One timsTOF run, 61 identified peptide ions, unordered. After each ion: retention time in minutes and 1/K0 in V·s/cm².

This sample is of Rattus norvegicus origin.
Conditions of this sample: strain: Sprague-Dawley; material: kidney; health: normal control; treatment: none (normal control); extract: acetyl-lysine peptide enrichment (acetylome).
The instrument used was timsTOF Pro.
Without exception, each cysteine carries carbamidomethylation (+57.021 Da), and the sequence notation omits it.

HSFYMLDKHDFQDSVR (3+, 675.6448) RT 26.8 min; 1/K0 = 0.958
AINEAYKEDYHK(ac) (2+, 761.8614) RT 14.6 min; 1/K0 = 1.039
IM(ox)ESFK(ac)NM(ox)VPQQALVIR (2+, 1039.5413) RT 42.1 min; 1/K0 = 1.220
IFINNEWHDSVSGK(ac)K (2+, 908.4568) RT 29.5 min; 1/K0 = 1.170
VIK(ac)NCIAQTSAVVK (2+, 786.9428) RT 27.4 min; 1/K0 = 1.091
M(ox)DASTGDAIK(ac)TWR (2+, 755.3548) RT 27.5 min; 1/K0 = 1.017
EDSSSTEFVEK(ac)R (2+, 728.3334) RT 19.3 min; 1/K0 = 1.001
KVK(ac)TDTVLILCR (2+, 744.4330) RT 29.8 min; 1/K0 = 1.055
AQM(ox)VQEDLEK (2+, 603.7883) RT 11.0 min; 1/K0 = 0.947
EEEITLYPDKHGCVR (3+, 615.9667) RT 19.1 min; 1/K0 = 0.901
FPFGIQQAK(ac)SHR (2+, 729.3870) RT 31.1 min; 1/K0 = 1.037
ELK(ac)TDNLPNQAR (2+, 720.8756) RT 19.1 min; 1/K0 = 0.979
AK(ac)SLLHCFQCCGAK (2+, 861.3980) RT 26.7 min; 1/K0 = 1.109
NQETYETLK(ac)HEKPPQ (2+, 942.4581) RT 19.6 min; 1/K0 = 1.178
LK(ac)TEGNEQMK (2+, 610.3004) RT 9.3 min; 1/K0 = 0.913
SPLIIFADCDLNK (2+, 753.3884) RT 48.4 min; 1/K0 = 1.060
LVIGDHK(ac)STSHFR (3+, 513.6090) RT 15.9 min; 1/K0 = 0.842
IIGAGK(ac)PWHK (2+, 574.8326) RT 21.3 min; 1/K0 = 0.933
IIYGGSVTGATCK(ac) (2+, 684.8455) RT 30.0 min; 1/K0 = 0.965
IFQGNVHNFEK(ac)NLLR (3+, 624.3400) RT 38.6 min; 1/K0 = 0.868
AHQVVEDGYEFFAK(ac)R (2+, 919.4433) RT 36.3 min; 1/K0 = 1.156
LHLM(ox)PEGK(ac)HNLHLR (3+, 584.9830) RT 18.1 min; 1/K0 = 0.884
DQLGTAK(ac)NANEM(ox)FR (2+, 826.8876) RT 22.1 min; 1/K0 = 1.074
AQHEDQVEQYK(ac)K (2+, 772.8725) RT 9.6 min; 1/K0 = 1.044
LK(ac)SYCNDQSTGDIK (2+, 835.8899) RT 15.7 min; 1/K0 = 1.089
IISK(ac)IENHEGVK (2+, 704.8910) RT 16.4 min; 1/K0 = 1.003
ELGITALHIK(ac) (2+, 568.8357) RT 45.3 min; 1/K0 = 0.947
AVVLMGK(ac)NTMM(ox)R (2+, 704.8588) RT 30.3 min; 1/K0 = 0.995
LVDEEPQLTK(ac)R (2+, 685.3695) RT 23.3 min; 1/K0 = 0.974
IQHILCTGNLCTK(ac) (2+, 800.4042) RT 30.2 min; 1/K0 = 1.067
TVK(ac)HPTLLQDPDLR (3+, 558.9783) RT 29.8 min; 1/K0 = 0.861
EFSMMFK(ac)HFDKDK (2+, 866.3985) RT 35.6 min; 1/K0 = 1.144
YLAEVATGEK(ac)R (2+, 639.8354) RT 21.0 min; 1/K0 = 0.936
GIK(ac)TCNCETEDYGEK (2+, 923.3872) RT 14.4 min; 1/K0 = 1.112
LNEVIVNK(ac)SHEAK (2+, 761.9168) RT 17.2 min; 1/K0 = 1.100
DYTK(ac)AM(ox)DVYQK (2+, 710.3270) RT 18.6 min; 1/K0 = 1.013
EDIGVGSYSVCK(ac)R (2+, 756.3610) RT 27.9 min; 1/K0 = 1.021
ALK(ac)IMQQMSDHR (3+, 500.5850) RT 28.4 min; 1/K0 = 0.809
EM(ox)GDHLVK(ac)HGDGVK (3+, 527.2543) RT 8.4 min; 1/K0 = 0.836
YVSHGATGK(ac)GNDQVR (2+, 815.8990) RT 8.0 min; 1/K0 = 1.069
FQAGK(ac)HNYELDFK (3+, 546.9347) RT 28.9 min; 1/K0 = 0.819
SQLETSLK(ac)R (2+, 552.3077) RT 18.2 min; 1/K0 = 0.893
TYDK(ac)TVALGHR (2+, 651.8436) RT 17.7 min; 1/K0 = 0.999
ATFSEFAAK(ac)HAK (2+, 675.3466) RT 21.8 min; 1/K0 = 1.039
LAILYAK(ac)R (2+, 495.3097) RT 33.7 min; 1/K0 = 0.864
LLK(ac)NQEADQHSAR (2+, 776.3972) RT 8.6 min; 1/K0 = 1.068
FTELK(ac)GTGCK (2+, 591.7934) RT 17.1 min; 1/K0 = 0.918
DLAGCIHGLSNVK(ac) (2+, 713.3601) RT 39.2 min; 1/K0 = 0.974
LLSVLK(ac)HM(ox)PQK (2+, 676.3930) RT 23.5 min; 1/K0 = 1.014
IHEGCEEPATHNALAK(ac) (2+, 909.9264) RT 14.1 min; 1/K0 = 1.126
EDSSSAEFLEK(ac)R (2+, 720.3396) RT 26.8 min; 1/K0 = 0.996
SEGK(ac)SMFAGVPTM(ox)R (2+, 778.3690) RT 31.1 min; 1/K0 = 1.028
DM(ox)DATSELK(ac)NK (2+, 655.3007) RT 13.8 min; 1/K0 = 0.977
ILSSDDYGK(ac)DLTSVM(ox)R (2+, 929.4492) RT 33.3 min; 1/K0 = 1.144
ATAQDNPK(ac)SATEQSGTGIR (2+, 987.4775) RT 15.5 min; 1/K0 = 1.153
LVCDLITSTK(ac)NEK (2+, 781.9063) RT 32.5 min; 1/K0 = 1.075
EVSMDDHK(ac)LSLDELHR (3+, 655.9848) RT 31.6 min; 1/K0 = 0.928
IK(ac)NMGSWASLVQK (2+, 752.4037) RT 43.9 min; 1/K0 = 1.049
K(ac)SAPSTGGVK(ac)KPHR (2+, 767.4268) RT 8.0 min; 1/K0 = 1.033
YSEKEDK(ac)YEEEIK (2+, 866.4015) RT 16.0 min; 1/K0 = 1.127
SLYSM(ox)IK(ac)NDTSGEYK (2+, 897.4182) RT 37.1 min; 1/K0 = 1.111